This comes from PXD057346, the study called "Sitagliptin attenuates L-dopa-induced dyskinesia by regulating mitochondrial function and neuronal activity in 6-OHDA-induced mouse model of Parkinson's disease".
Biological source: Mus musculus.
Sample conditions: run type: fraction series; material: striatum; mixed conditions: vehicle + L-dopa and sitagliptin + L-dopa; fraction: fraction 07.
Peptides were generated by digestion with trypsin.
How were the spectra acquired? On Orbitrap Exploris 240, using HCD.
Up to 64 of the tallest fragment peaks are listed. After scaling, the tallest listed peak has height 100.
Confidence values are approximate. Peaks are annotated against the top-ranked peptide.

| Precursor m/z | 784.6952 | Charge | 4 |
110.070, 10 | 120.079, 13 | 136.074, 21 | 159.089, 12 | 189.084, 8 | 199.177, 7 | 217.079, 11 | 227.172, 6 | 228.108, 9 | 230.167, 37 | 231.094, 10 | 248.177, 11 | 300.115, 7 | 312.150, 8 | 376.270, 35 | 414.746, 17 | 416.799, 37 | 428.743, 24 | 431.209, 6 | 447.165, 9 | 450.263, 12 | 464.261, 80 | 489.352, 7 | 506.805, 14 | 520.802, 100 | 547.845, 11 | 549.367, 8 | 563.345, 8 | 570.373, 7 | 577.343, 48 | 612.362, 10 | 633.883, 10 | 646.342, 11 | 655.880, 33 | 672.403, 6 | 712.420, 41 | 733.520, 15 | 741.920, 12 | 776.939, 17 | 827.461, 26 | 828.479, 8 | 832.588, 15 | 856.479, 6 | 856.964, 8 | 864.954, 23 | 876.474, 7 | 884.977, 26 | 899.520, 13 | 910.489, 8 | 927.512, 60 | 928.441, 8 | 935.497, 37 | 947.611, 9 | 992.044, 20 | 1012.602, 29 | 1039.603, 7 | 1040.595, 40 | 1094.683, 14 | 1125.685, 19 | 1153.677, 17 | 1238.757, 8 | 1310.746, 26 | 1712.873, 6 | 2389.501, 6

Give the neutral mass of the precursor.
By the relation M = (m/z − 1.00728) × 4, M is 3134.752 Da.

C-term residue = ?
Lysine, written K.

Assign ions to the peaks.
376.27 → y1
733.52 → y2
832.59 → y3
416.80 → y3^2
947.61 → y4
1094.68 → y5
547.85 → y5^2
612.36 → y6^2
1310.75 → y7
655.88 → y7^2
712.42 → y8^2
776.94 → y9^2
827.46 → y10^2
884.98 → y11^2
935.50 → y12^2
992.04 → y13^2
646.34 → b3
856.48 → b5
428.74 → b5^2
927.51 → b6
464.26 → b6^2
1040.60 → b7
520.80 → b7^2
1153.68 → b8
577.34 → b8^2
633.88 → b9^2
741.92 → b11^2
856.96 → b13^2
910.49 → b6-NH3
828.48 → a5
899.52 → a6
1012.60 → a7
1125.69 → a8
189.08 → int(TD-CO)
199.18 → int(II-CO)
217.08 → int(TD)
227.17 → int(II)
231.09 → int(TE)
431.21 → int(ITDT)
447.17 → int(TDTE)
120.08 → immonium F
230.17 → tag ion

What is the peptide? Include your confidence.
(+229.16)-RMEPIAIIITDTEISEFDVK(+229.16)K(+229.16)
Match probability: 99%

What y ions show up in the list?
y1, y2, y3, y4, y5, y6, y7, y8, y9, y10, y11, y12 and y13.

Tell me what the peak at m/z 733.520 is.
Peak m/z 733.520 -> y2: the last 2 residues (KK), charge 1+.

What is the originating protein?
A-kinase anchor protein 5 (Akap5, D3YVF0), residues 652 to 672.

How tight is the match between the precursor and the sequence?
By calculation the m/z is 784.7040, which means an error of -11.2 ppm.